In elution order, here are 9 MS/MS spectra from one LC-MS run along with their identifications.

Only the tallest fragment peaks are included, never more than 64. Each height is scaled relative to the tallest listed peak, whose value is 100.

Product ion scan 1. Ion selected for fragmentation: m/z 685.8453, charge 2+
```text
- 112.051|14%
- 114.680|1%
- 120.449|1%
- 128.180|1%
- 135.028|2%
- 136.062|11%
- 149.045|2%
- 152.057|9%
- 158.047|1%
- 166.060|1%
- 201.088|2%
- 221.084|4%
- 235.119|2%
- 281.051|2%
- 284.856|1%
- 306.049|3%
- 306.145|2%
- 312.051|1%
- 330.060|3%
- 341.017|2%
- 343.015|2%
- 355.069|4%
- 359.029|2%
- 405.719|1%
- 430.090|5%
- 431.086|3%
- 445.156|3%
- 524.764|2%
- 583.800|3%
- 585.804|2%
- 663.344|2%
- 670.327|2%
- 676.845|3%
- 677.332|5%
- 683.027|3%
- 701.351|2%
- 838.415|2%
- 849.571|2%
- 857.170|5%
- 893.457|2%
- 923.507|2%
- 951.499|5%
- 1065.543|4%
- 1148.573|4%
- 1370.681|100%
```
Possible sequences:
1. AEESRKHINTW, confident
Modifications: none
Precursor mass error: +1.6 ppm
Backbone bonds with an ion: 6 of 10
Protein: Serpin B9 (SERPINB9, P50453)
Identified fragments:
```text
- 112.051|14% = none
- 114.680|1% = none
- 120.449|1% = none
- 128.180|1% = none
- 135.028|2% = none
- 136.062|11% = none
- 149.045|2% = none
- 152.057|9% = none
- 158.047|1% = none
- 166.060|1% = none
- 201.088|2% = b(2)+
- 221.084|4% = none
- 235.119|2% = none
- 281.051|2% = none
- 284.856|1% = none
- 306.049|3% = none
- 306.145|2% = y(2)+
- 312.051|1% = none
- 330.060|3% = none
- 341.017|2% = none
- 343.015|2% = none
- 355.069|4% = none
- 359.029|2% = none
- 405.719|1% = none
- 430.090|5% = none
- 431.086|3% = none
- 445.156|3% = none
- 524.764|2% = b(9)-NH3++
- 583.800|3% = b(10)++
- 585.804|2% = y(9)++
- 663.344|2% = none
- 670.327|2% = y(5)+
- 676.845|3% = prec-H2O++
- 677.332|5% = prec-NH3++
- 683.027|3% = none
- 701.351|2% = b(6)+
- 838.415|2% = b(7)+
- 849.571|2% = none
- 857.170|5% = none
- 893.457|2% = none
- 923.507|2% = a(8)+
- 951.499|5% = b(8)+
- 1065.543|4% = b(9)+
- 1148.573|4% = b(10)-H2O+
- 1370.681|100% = prec+
```

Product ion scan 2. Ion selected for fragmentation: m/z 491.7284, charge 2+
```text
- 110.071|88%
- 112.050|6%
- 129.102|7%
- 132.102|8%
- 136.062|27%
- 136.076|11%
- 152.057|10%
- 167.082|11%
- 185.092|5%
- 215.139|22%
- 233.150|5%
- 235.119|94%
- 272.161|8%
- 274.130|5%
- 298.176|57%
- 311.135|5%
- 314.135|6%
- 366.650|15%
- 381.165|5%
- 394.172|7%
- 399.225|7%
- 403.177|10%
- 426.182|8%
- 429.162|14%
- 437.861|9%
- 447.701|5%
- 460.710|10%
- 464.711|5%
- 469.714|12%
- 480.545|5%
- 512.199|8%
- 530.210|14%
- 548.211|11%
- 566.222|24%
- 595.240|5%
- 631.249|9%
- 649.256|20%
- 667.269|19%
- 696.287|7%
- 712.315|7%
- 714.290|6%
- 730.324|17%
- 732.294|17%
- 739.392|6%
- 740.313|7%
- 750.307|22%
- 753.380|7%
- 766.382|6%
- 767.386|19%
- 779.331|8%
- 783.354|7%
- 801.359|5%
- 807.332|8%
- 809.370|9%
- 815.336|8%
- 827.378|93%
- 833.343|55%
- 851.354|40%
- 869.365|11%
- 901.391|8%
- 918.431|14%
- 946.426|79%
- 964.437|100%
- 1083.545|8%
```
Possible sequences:
1. SEPDPSHTL, probable
Modifications: none
Precursor mass error: +1.9 ppm
Backbone bonds with an ion: 5 of 8
Identified fragments:
```text
- 110.071|88% = immonium H
- 112.050|6% = none
- 129.102|7% = none
- 132.102|8% = y(1)+
- 136.062|27% = none
- 136.076|11% = none
- 152.057|10% = none
- 167.082|11% = none
- 185.092|5% = none
- 215.139|22% = y(2)-H2O+
- 233.150|5% = y(2)+
- 235.119|94% = none
- 272.161|8% = none
- 274.130|5% = none
- 298.176|57% = none
- 311.135|5% = none
- 314.135|6% = b(3)+
- 366.650|15% = b(7)-H2O++
- 381.165|5% = none
- 394.172|7% = none
- 399.225|7% = none
- 403.177|10% = none
- 426.182|8% = b(8)++
- 429.162|14% = b(4)+
- 437.861|9% = none
- 447.701|5% = none
- 460.710|10% = none
- 464.711|5% = none
- 469.714|12% = none
- 480.545|5% = none
- 512.199|8% = none
- 530.210|14% = none
- 548.211|11% = none
- 566.222|24% = none
- 595.240|5% = b(6)-H2O+
- 631.249|9% = none
- 649.256|20% = none
- 667.269|19% = none
- 696.287|7% = none
- 712.315|7% = none
- 714.290|6% = none
- 730.324|17% = none
- 732.294|17% = b(7)-H2O+
- 739.392|6% = none
- 740.313|7% = none
- 750.307|22% = b(7)+
- 753.380|7% = none
- 766.382|6% = y(7)+
- 767.386|19% = none
- 779.331|8% = none
- 783.354|7% = none
- 801.359|5% = none
- 807.332|8% = none
- 809.370|9% = none
- 815.336|8% = none
- 827.378|93% = none
- 833.343|55% = b(8)-H2O+
- 851.354|40% = b(8)+
- 869.365|11% = none
- 901.391|8% = none
- 918.431|14% = none
- 946.426|79% = none
- 964.437|100% = none
- 1083.545|8% = none
```

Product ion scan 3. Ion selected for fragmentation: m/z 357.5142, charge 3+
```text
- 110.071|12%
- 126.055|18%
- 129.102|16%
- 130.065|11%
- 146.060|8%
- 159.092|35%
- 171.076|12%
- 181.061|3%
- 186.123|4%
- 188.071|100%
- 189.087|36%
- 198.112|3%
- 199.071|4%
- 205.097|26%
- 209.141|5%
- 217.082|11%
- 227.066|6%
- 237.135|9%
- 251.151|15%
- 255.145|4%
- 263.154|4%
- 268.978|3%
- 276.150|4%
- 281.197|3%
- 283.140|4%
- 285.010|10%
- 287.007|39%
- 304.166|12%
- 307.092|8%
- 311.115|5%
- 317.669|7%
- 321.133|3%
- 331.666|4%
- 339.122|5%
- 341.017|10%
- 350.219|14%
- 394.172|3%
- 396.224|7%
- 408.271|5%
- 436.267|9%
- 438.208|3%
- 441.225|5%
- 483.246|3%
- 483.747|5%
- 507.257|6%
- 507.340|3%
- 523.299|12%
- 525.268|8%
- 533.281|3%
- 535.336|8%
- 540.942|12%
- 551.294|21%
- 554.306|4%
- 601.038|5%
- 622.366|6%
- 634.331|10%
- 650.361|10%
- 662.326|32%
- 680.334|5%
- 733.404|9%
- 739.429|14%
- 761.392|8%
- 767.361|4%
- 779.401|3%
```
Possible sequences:
1. SEDGKIHVW, confident
Modifications: none
Precursor mass error: +1.4 ppm
Backbone bonds with an ion: 6 of 8
Protein: WD repeat-containing protein 82 (WDR82, Q6UXN9)
Identified fragments:
```text
- 110.071|12% = immonium H
- 126.055|18% = none
- 129.102|16% = none
- 130.065|11% = none
- 146.060|8% = none
- 159.092|35% = immonium W
- 171.076|12% = none
- 181.061|3% = none
- 186.123|4% = none
- 188.071|100% = none
- 189.087|36% = a(2)+
- 198.112|3% = none
- 199.071|4% = b(2)-H2O+
- 205.097|26% = y(1)+
- 209.141|5% = none
- 217.082|11% = b(2)+
- 227.066|6% = none
- 237.135|9% = none
- 251.151|15% = none
- 255.145|4% = none
- 263.154|4% = none
- 268.978|3% = none
- 276.150|4% = none
- 281.197|3% = none
- 283.140|4% = none
- 285.010|10% = none
- 287.007|39% = none
- 304.166|12% = y(2)+
- 307.092|8% = none
- 311.115|5% = none
- 317.669|7% = none
- 321.133|3% = none
- 331.666|4% = none
- 339.122|5% = none
- 341.017|10% = none
- 350.219|14% = int IHV
- 394.172|3% = none
- 396.224|7% = none
- 408.271|5% = none
- 436.267|9% = int GKIH
- 438.208|3% = none
- 441.225|5% = y(3)+
- 483.246|3% = y(8)-H2O++
- 483.747|5% = none
- 507.257|6% = none
- 507.340|3% = none
- 523.299|12% = none
- 525.268|8% = none
- 533.281|3% = none
- 535.336|8% = none
- 540.942|12% = none
- 551.294|21% = none
- 554.306|4% = y(4)+
- 601.038|5% = none
- 622.366|6% = none
- 634.331|10% = none
- 650.361|10% = none
- 662.326|32% = none
- 680.334|5% = none
- 733.404|9% = none
- 739.429|14% = y(6)+
- 761.392|8% = none
- 767.361|4% = none
- 779.401|3% = none
```

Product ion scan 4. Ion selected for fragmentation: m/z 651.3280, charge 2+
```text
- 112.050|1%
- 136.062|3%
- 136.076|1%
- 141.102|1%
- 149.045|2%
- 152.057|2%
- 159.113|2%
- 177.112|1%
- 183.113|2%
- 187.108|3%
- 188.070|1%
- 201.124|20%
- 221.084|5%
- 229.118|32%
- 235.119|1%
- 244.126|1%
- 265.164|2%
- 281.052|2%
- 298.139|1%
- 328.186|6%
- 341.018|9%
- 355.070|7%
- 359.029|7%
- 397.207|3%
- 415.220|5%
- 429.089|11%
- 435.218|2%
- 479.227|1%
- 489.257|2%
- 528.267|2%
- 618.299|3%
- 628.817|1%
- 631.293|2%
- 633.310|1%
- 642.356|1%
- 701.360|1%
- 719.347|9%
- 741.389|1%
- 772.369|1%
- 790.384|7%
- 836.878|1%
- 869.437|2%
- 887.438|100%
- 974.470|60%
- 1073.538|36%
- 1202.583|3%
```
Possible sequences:
1. VEVSPATERQW, confident
Modifications: none
Precursor mass error: +0.2 ppm
Backbone bonds with an ion: 8 of 10
Protein: RNA-binding protein 12 (RBM12, Q9NTZ6)
Identified fragments:
```text
- 112.050|1% = none
- 136.062|3% = none
- 136.076|1% = none
- 141.102|1% = none
- 149.045|2% = none
- 152.057|2% = none
- 159.113|2% = int VS-CO
- 177.112|1% = none
- 183.113|2% = none
- 187.108|3% = int VS
- 188.070|1% = none
- 201.124|20% = a(2)+
- 221.084|5% = none
- 229.118|32% = b(2)+
- 235.119|1% = none
- 244.126|1% = none
- 265.164|2% = none
- 281.052|2% = none
- 298.139|1% = none
- 328.186|6% = b(3)+
- 341.018|9% = none
- 355.070|7% = none
- 359.029|7% = none
- 397.207|3% = b(4)-H2O+
- 415.220|5% = b(4)+
- 429.089|11% = none
- 435.218|2% = y(7)-H2O++
- 479.227|1% = y(8)-NH3++
- 489.257|2% = y(3)+
- 528.267|2% = y(9)-H2O++
- 618.299|3% = y(4)+
- 628.817|1% = none
- 631.293|2% = none
- 633.310|1% = none
- 642.356|1% = none
- 701.360|1% = none
- 719.347|9% = y(5)+
- 741.389|1% = none
- 772.369|1% = y(6)-H2O+
- 790.384|7% = y(6)+
- 836.878|1% = none
- 869.437|2% = none
- 887.438|100% = y(7)+
- 974.470|60% = y(8)+
- 1073.538|36% = y(9)+
- 1202.583|3% = y(10)+
```

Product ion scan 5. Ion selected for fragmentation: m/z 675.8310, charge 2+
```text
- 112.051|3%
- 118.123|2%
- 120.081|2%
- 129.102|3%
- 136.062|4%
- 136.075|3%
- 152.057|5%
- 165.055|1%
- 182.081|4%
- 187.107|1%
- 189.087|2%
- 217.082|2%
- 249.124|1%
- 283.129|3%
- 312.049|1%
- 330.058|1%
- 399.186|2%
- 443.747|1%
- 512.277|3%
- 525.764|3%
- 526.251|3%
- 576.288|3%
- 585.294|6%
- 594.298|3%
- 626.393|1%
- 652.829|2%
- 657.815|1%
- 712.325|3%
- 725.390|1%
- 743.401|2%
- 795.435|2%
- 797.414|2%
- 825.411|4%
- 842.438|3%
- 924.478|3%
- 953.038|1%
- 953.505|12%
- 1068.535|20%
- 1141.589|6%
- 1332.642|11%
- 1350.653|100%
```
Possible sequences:
1. (-17.03)-QTDVERIKDTY, confident
Modifications: cyclisation to pyroglutamate on the N-terminus
Precursor mass error: +0.8 ppm
Backbone bonds with an ion: 8 of 10
Protein: Laminin subunit alpha-3 (LAMA3, Q16787)
Identified fragments:
```text
- 112.051|3% = none
- 118.123|2% = none
- 120.081|2% = none
- 129.102|3% = none
- 136.062|4% = none
- 136.075|3% = immonium Y
- 152.057|5% = none
- 165.055|1% = none
- 182.081|4% = y(1)+
- 187.107|1% = none
- 189.087|2% = none
- 217.082|2% = none
- 249.124|1% = none
- 283.129|3% = y(2)+
- 312.049|1% = none
- 330.058|1% = none
- 399.186|2% = none
- 443.747|1% = none
- 512.277|3% = y(8)++
- 525.764|3% = b(9)-H2O++
- 526.251|3% = y(4)+
- 576.288|3% = b(10)-H2O++
- 585.294|6% = b(10)++
- 594.298|3% = none
- 626.393|1% = none
- 652.829|2% = none
- 657.815|1% = none
- 712.325|3% = b(6)+
- 725.390|1% = none
- 743.401|2% = none
- 795.435|2% = y(6)+
- 797.414|2% = a(7)+
- 825.411|4% = b(7)+
- 842.438|3% = none
- 924.478|3% = y(7)+
- 953.038|1% = none
- 953.505|12% = b(8)+
- 1068.535|20% = b(9)+
- 1141.589|6% = none
- 1332.642|11% = none
- 1350.653|100% = prec+
```

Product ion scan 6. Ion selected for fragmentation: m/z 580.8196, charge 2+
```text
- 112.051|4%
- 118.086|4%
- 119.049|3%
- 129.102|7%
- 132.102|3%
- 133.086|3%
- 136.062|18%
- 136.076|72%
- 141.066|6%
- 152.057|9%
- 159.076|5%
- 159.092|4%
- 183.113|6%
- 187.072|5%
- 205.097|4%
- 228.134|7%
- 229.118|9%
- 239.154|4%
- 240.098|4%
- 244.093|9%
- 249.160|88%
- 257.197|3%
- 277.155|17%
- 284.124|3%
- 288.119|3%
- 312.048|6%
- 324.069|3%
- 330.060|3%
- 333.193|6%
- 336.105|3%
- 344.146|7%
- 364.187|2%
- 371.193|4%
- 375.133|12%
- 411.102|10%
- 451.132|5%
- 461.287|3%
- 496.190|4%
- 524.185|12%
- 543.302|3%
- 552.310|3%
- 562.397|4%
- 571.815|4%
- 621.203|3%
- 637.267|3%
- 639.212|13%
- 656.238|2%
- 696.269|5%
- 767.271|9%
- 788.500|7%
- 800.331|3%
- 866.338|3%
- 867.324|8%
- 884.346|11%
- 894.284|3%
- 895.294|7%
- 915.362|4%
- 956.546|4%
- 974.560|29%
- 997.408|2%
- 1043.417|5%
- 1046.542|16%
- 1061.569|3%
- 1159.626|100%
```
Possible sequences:
1. GEGETLLKKW, probable
Modifications: none
Precursor mass error: +0.8 ppm
Backbone bonds with an ion: 7 of 9
Protein: Leucine-rich repeat serine/threonine-protein kinase 2 (LRRK2, Q5S007)
Identified fragments:
```text
- 112.051|4% = none
- 118.086|4% = none
- 119.049|3% = none
- 129.102|7% = none
- 132.102|3% = none
- 133.086|3% = none
- 136.062|18% = none
- 136.076|72% = none
- 141.066|6% = none
- 152.057|9% = none
- 159.076|5% = a(2)+
- 159.092|4% = immonium W
- 183.113|6% = none
- 187.072|5% = b(2)+
- 205.097|4% = y(1)+
- 228.134|7% = none
- 229.118|9% = none
- 239.154|4% = none
- 240.098|4% = none
- 244.093|9% = b(3)+
- 249.160|88% = none
- 257.197|3% = none
- 277.155|17% = none
- 284.124|3% = none
- 288.119|3% = none
- 312.048|6% = none
- 324.069|3% = none
- 330.060|3% = none
- 333.193|6% = y(2)+
- 336.105|3% = none
- 344.146|7% = none
- 364.187|2% = none
- 371.193|4% = none
- 375.133|12% = none
- 411.102|10% = none
- 451.132|5% = none
- 461.287|3% = y(3)+
- 496.190|4% = none
- 524.185|12% = none
- 543.302|3% = y(9)-H2O++
- 552.310|3% = y(9)++
- 562.397|4% = none
- 571.815|4% = prec-H2O++
- 621.203|3% = none
- 637.267|3% = none
- 639.212|13% = none
- 656.238|2% = none
- 696.269|5% = none
- 767.271|9% = none
- 788.500|7% = y(6)+
- 800.331|3% = none
- 866.338|3% = none
- 867.324|8% = none
- 884.346|11% = none
- 894.284|3% = none
- 895.294|7% = none
- 915.362|4% = none
- 956.546|4% = b(9)+
- 974.560|29% = y(8)+
- 997.408|2% = none
- 1043.417|5% = none
- 1046.542|16% = none
- 1061.569|3% = none
- 1159.626|100% = none
```

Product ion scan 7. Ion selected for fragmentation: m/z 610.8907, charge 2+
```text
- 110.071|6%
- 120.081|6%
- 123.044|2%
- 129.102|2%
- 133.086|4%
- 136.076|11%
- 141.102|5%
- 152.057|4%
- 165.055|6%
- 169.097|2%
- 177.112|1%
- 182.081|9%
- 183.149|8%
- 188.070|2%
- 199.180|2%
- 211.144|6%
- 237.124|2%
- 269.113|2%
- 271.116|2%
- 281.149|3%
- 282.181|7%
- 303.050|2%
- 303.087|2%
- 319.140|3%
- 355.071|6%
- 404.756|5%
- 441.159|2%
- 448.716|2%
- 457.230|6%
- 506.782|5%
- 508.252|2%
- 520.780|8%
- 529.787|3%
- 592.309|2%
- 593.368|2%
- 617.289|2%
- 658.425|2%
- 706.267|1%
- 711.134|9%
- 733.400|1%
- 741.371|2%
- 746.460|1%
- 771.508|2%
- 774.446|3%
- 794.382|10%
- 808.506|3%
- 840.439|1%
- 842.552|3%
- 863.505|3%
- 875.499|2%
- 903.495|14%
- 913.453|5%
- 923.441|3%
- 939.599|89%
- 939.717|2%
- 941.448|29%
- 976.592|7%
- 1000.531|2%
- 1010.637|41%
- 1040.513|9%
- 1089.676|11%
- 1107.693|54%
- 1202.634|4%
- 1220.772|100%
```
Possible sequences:
1. LPAPAIRKEIL, confident
Modifications: none
Precursor mass error: +1.3 ppm
Backbone bonds with an ion: 8 of 10
Protein: Phospholipid phosphatase 3 (PLPP3, O14495)
Identified fragments:
```text
- 110.071|6% = none
- 120.081|6% = none
- 123.044|2% = none
- 129.102|2% = none
- 133.086|4% = none
- 136.076|11% = none
- 141.102|5% = int PA-CO
- 152.057|4% = none
- 165.055|6% = none
- 169.097|2% = int PA
- 177.112|1% = none
- 182.081|9% = none
- 183.149|8% = a(2)+
- 188.070|2% = none
- 199.180|2% = none
- 211.144|6% = b(2)+
- 237.124|2% = none
- 269.113|2% = none
- 271.116|2% = none
- 281.149|3% = none
- 282.181|7% = b(3)+
- 303.050|2% = none
- 303.087|2% = none
- 319.140|3% = none
- 355.071|6% = none
- 404.756|5% = none
- 441.159|2% = none
- 448.716|2% = none
- 457.230|6% = none
- 506.782|5% = none
- 508.252|2% = none
- 520.780|8% = none
- 529.787|3% = none
- 592.309|2% = none
- 593.368|2% = none
- 617.289|2% = none
- 658.425|2% = y(5)+
- 706.267|1% = none
- 711.134|9% = none
- 733.400|1% = none
- 741.371|2% = none
- 746.460|1% = none
- 771.508|2% = y(6)+
- 774.446|3% = none
- 794.382|10% = none
- 808.506|3% = none
- 840.439|1% = none
- 842.552|3% = y(7)+
- 863.505|3% = none
- 875.499|2% = none
- 903.495|14% = none
- 913.453|5% = none
- 923.441|3% = none
- 939.599|89% = y(8)+
- 939.717|2% = none
- 941.448|29% = none
- 976.592|7% = b(9)+
- 1000.531|2% = none
- 1010.637|41% = y(9)+
- 1040.513|9% = none
- 1089.676|11% = b(10)+
- 1107.693|54% = y(10)+
- 1202.634|4% = none
- 1220.772|100% = prec+
```
Likely co-fragmented peptide: AEGIHTGQFVY [z=2] - 182.081 [y(1)+] | 281.149 [y(2)+] | 508.252 [b(5)+] | 794.382 [b(8)+] | 941.448 [b(9)+] | 1040.513 [b(10)+]

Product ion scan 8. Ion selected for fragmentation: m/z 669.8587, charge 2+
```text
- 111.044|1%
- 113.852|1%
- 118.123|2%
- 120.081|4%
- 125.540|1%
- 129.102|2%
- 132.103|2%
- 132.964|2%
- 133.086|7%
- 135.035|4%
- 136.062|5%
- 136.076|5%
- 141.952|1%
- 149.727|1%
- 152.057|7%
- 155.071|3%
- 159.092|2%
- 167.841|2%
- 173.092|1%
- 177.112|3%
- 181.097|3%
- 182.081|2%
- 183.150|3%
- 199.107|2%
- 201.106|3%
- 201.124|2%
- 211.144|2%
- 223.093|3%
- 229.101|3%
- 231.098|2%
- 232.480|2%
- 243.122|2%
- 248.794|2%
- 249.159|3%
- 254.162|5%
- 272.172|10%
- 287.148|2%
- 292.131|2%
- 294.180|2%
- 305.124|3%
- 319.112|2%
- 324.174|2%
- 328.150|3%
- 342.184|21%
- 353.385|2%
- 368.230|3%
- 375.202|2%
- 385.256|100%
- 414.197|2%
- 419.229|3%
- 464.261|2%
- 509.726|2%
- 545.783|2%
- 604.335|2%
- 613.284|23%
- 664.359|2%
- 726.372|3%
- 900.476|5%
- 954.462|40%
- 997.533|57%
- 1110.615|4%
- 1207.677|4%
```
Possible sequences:
1. MPLPTELGDPRL, confident
Modifications: none
Precursor mass error: +1.1 ppm
Backbone bonds with an ion: 6 of 11
Protein: Protein AHNAK2 (AHNAK2, Q8IVF2)
Identified fragments:
```text
- 111.044|1% = none
- 113.852|1% = none
- 118.123|2% = none
- 120.081|4% = none
- 125.540|1% = none
- 129.102|2% = none
- 132.103|2% = y(1)+
- 132.964|2% = none
- 133.086|7% = none
- 135.035|4% = none
- 136.062|5% = none
- 136.076|5% = none
- 141.952|1% = none
- 149.727|1% = none
- 152.057|7% = none
- 155.071|3% = none
- 159.092|2% = none
- 167.841|2% = none
- 173.092|1% = none
- 177.112|3% = none
- 181.097|3% = int PT-H2O
- 182.081|2% = none
- 183.150|3% = int PL-CO
- 199.107|2% = int PT
- 201.106|3% = a(2)+
- 201.124|2% = none
- 211.144|2% = int PL
- 223.093|3% = none
- 229.101|3% = b(2)+
- 231.098|2% = int TE
- 232.480|2% = none
- 243.122|2% = none
- 248.794|2% = none
- 249.159|3% = none
- 254.162|5% = int PR
- 272.172|10% = none
- 287.148|2% = none
- 292.131|2% = none
- 294.180|2% = none
- 305.124|3% = none
- 319.112|2% = none
- 324.174|2% = b(3)-H2O+
- 328.150|3% = int PTE
- 342.184|21% = b(3)+
- 353.385|2% = none
- 368.230|3% = y(3)-NH3+
- 375.202|2% = none
- 385.256|100% = y(3)+
- 414.197|2% = none
- 419.229|3% = none
- 464.261|2% = none
- 509.726|2% = none
- 545.783|2% = none
- 604.335|2% = y(11)++
- 613.284|23% = int PTELGD
- 664.359|2% = none
- 726.372|3% = none
- 900.476|5% = y(8)+
- 954.462|40% = b(9)+
- 997.533|57% = y(9)+
- 1110.615|4% = y(10)+
- 1207.677|4% = y(11)+
```

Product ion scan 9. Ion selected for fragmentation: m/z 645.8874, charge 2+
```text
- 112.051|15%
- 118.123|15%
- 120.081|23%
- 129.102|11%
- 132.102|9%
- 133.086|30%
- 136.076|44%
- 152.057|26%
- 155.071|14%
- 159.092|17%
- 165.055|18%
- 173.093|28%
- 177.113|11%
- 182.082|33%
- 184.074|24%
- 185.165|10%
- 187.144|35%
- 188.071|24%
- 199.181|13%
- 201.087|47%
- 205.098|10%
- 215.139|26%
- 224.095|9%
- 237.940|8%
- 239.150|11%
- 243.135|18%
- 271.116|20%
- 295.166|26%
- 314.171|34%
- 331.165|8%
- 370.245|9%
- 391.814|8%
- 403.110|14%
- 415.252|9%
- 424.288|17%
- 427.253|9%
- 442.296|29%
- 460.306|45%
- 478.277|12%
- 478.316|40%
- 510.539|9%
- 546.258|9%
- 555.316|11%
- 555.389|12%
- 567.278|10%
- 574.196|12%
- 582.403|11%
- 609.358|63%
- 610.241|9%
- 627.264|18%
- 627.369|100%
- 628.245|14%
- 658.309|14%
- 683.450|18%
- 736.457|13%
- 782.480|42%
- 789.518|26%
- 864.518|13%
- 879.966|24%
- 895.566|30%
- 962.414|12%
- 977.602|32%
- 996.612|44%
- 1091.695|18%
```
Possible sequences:
1. AELLQKVITLY, confident
Modifications: none
Precursor mass error: +0.6 ppm
Backbone bonds with an ion: 8 of 10
Protein: RAS guanyl-releasing protein 1 (RASGRP1, O95267)
Identified fragments:
```text
- 112.051|15% = none
- 118.123|15% = none
- 120.081|23% = none
- 129.102|11% = none
- 132.102|9% = none
- 133.086|30% = none
- 136.076|44% = immonium Y
- 152.057|26% = none
- 155.071|14% = none
- 159.092|17% = none
- 165.055|18% = none
- 173.093|28% = a(2)+
- 177.113|11% = none
- 182.082|33% = y(1)+
- 184.074|24% = none
- 185.165|10% = none
- 187.144|35% = none
- 188.071|24% = none
- 199.181|13% = none
- 201.087|47% = b(2)+
- 205.098|10% = none
- 215.139|26% = none
- 224.095|9% = none
- 237.940|8% = none
- 239.150|11% = none
- 243.135|18% = none
- 271.116|20% = none
- 295.166|26% = y(2)+
- 314.171|34% = b(3)+
- 331.165|8% = none
- 370.245|9% = int LQK
- 391.814|8% = none
- 403.110|14% = none
- 415.252|9% = none
- 424.288|17% = none
- 427.253|9% = b(4)+
- 442.296|29% = none
- 460.306|45% = none
- 478.277|12% = none
- 478.316|40% = none
- 510.539|9% = none
- 546.258|9% = none
- 555.316|11% = b(5)+
- 555.389|12% = none
- 567.278|10% = none
- 574.196|12% = none
- 582.403|11% = none
- 609.358|63% = none
- 610.241|9% = none
- 627.264|18% = none
- 627.369|100% = none
- 628.245|14% = none
- 658.309|14% = none
- 683.450|18% = none
- 736.457|13% = y(6)+
- 782.480|42% = b(7)+
- 789.518|26% = none
- 864.518|13% = y(7)+
- 879.966|24% = none
- 895.566|30% = b(8)+
- 962.414|12% = none
- 977.602|32% = y(8)+
- 996.612|44% = b(9)+
- 1091.695|18% = b(10)-H2O+
```

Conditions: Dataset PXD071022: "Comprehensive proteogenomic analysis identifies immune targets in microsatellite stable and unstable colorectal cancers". In terms of species, the sample is from Homo sapiens. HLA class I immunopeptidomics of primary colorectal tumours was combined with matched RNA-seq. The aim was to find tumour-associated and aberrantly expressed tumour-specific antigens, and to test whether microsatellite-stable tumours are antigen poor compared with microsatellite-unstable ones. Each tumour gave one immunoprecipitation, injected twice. Recorded for this sample: material: primary tumor tissue (rectum); clinical group: rectum adenocarcinoma; extract: HLA class I peptides (W6/32 immunoprecipitation). Peptides analyzed as is, no protease digest. The spectra were recorded on Orbitrap Ascend.